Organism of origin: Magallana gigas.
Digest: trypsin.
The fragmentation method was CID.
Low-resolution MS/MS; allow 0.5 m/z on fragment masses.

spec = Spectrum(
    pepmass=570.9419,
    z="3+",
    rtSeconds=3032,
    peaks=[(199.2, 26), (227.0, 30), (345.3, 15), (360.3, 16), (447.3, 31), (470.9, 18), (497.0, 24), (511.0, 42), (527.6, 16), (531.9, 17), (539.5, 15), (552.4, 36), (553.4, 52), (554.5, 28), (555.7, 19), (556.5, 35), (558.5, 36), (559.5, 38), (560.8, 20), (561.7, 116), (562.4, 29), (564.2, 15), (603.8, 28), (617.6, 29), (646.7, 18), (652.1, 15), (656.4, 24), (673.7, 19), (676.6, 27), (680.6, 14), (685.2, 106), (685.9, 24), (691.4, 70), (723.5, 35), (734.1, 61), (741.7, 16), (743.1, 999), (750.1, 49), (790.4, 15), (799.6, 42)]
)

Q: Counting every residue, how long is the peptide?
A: 14 residues long.

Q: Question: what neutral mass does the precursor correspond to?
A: 1709.804 Da. Working: subtract the proton mass 1.00728 from the m/z, then multiply by 3.

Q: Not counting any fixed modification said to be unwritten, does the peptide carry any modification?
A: None.

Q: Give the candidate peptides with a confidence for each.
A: LIDYERMVDESGQR - 0.99

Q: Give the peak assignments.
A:
- y4, 447.3
- y6, 691.4
- y10^2, 603.8
- y11^2, 685.2
- y12^2, 743.1
- y13^2, 799.6
- b8^2, 511.0
- a2, 199.2

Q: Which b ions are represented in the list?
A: b8.

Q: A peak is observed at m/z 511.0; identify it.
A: What appears at m/z 511.0 is b8^2, namely the first 8 residues (LIDYERMV), charge 2+.

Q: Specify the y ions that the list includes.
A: y4, y6, y10, y11, y12 and y13.

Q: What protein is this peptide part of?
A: Saccharopine dehydrogenase (NAD(+), L-glutamate-forming) (A0A8W8LL21), residues 179 to 192.